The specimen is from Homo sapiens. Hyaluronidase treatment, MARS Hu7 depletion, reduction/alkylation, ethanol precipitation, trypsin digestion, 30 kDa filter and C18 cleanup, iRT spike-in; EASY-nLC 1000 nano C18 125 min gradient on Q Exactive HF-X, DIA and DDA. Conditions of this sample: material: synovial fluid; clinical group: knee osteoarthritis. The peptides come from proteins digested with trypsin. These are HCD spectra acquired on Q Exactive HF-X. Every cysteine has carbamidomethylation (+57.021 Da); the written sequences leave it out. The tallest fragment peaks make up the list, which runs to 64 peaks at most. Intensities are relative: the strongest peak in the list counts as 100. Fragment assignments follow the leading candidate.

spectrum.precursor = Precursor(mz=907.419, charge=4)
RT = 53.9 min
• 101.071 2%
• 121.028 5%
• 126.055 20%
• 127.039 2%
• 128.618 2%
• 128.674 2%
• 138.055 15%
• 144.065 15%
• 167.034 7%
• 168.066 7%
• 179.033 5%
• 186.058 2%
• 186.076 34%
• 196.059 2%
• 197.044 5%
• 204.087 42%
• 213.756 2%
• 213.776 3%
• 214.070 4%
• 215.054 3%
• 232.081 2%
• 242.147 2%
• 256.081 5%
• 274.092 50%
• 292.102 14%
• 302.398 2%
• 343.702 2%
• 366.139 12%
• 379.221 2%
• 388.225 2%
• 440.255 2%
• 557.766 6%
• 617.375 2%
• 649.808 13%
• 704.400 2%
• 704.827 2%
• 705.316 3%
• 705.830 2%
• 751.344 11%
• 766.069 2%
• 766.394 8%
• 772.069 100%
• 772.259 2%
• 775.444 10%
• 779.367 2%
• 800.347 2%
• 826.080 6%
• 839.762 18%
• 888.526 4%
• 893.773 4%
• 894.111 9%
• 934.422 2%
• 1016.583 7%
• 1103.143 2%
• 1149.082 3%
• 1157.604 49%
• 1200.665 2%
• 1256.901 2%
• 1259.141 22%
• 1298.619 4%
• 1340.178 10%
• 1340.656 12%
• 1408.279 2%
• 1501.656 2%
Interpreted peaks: -
Possible identities: no reliable match
Precursor neutral mass: 3625.647 Da